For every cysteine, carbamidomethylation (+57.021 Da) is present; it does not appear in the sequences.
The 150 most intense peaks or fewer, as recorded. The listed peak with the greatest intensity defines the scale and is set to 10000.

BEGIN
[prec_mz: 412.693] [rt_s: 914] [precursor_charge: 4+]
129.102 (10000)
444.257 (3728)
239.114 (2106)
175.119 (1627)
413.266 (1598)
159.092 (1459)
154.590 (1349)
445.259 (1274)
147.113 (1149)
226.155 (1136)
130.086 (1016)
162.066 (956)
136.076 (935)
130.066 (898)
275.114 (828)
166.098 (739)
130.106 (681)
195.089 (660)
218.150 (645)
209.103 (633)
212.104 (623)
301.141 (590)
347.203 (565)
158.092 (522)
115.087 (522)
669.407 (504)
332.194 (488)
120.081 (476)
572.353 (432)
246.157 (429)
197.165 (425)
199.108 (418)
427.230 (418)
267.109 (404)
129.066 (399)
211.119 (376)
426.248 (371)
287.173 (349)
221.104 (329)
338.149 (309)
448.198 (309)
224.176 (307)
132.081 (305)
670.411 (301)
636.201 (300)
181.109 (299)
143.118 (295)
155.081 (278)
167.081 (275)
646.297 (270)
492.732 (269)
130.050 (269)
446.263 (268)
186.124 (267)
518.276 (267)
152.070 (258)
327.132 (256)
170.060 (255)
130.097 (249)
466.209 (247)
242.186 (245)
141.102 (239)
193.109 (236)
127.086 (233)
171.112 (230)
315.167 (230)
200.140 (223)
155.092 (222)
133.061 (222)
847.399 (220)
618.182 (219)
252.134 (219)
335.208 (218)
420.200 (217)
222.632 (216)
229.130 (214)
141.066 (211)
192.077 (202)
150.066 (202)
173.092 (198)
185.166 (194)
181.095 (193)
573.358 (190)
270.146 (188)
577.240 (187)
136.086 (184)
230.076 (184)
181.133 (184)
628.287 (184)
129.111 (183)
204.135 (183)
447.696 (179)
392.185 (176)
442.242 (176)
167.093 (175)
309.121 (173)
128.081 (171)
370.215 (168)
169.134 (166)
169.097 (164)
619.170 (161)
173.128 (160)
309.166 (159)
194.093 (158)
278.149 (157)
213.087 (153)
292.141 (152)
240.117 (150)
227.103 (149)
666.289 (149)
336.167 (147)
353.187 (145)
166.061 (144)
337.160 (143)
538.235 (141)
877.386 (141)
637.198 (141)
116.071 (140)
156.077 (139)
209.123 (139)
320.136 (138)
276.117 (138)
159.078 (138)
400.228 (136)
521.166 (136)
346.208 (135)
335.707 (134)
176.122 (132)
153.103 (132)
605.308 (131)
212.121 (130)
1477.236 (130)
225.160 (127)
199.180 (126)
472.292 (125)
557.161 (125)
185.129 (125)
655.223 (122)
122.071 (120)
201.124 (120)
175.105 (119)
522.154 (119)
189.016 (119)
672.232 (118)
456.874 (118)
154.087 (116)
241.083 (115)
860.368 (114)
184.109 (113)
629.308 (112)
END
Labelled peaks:
- y1-H2O, 129.10
- b2, 239.11
- W immonium, 159.09
- y1, 147.11
- y1-NH3, 130.09
- y2, 218.15
- y3, 332.19
- a2, 211.12
- b2-H2O, 221.10
- b7-H2O, 646.30
- y8^2, 492.73
- y4, 518.28
- y3-NH3, 315.17
- y2-H2O, 200.14
- y7, 847.40
- b8-H2O^2, 392.19
- b2+i, 240.12
- b3, 336.17
- a2+i, 212.12
- y2-NH3, 201.12
- y5-H2O, 629.31
Candidate sequences:
- HTPEGAAHEAEWNAK (99%)
Mods: none; Chemical formula: C71H102N22O24; Calculated monoisotopic mass: 1646.7437 Da; Intensity explained: 32%; Bonds covered: 8 of 14; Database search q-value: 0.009

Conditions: The protein sample was treated with trypsin for digestion. The data were collected using HCD fragmentation.